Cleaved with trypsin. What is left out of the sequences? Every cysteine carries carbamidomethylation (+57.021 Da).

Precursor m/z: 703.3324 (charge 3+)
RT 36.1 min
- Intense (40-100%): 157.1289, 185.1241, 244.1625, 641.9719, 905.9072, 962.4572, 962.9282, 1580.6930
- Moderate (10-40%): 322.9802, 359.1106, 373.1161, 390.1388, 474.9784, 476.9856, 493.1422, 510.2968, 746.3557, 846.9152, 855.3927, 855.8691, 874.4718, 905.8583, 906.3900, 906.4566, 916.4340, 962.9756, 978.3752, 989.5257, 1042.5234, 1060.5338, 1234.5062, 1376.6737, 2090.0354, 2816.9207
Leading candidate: AILTECCEAADKGACLTPK (90%)
Mods: only the fixed ones; Elemental formula: C86H146N24O31S3; Precursor mass error: +0.3 ppm; Explained intensity: 32%; Neutral mass: 2106.975 Da
Peak identities: 244.1625 y2; 874.4718 y8; 989.5257 y9; 1060.5338 y10; 1580.6930 y14; 905.9072 y16++; 1234.5062 b11; 1042.5234 y10-H2O; 510.2968 b5-H2O